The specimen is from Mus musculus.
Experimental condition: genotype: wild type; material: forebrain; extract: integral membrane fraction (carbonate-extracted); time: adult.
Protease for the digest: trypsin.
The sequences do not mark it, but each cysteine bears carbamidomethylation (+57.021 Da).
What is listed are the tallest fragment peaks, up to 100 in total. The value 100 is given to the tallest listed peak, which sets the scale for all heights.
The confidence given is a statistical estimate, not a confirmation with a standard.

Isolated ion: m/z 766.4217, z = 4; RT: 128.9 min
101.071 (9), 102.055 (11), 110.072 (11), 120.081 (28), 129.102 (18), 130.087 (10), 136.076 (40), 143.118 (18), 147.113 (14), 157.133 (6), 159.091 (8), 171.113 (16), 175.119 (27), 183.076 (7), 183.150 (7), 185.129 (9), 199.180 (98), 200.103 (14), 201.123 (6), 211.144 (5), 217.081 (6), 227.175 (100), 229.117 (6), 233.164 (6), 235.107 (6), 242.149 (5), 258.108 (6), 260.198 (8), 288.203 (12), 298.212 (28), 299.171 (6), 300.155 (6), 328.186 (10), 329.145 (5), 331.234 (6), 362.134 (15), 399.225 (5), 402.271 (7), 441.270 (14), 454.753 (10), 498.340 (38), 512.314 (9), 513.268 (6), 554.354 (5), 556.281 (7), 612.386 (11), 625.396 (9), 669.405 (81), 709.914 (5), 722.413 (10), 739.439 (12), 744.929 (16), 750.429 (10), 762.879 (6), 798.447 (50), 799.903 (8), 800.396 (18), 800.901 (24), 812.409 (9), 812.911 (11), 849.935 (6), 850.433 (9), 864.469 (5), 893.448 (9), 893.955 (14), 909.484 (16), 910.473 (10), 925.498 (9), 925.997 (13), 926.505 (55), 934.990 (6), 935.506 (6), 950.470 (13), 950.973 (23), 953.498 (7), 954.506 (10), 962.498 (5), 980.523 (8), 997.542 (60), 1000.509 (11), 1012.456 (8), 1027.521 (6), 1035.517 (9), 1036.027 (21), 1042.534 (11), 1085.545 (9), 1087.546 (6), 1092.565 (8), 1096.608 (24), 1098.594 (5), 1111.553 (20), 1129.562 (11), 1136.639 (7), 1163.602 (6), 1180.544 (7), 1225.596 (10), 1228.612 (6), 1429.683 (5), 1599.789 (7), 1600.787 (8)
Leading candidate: ILVDLANPSGRPALAYESVVAQEGNPILR (high, 99%)
Molecular formula: C136H224N38O42
Theoretical neutral mass: 3061.6560 Da
Error: +0.5 ppm
Bond coverage: 16 of 28
Protein: Plexin-A1 (Plxna1, P70206)
Protein positions: 458-486
Precursor neutral mass: 3061.658 Da
Stretches of unproven order: V3-D4, P8-R11, P12-A15, Y16-V19, P26-I27
Assignments:
  227.18 b2
  199.18 a2
  669.41 y6
  997.54 y9
  926.51 y8
  798.45 y7
  136.08 imm(Y)
  498.34 y4
  175.12 y1
  1096.61 y10
  143.12 internal VA-CO
  744.93 b15^2
  171.11 internal VA
  909.48 y8-NH3
  441.27 b4
  200.10 internal AQ
  926.00 b18-H2O^2+i
  288.20 y2
  739.44 b7
  102.06 imm(E)
  612.39 y5
  328.19 internal LVD
  722.41 b7-NH3
  454.75 y8-H2O^2
  185.13 internal LA
  625.40 b6
  101.07 imm(Q)
  925.50 b18-H2O^2
  183.15 internal PI-CO
  1136.64 b11
  299.17 internal LAN
  201.12 internal DL-CO
  258.11 internal QE
  300.16 internal DLA
  235.11 internal AY
  229.12 internal DL
  157.13 internal LA-CO
  217.08 internal ES
  211.14 internal PI
  554.35 b5
  399.23 internal VDLA
  329.15 internal AQE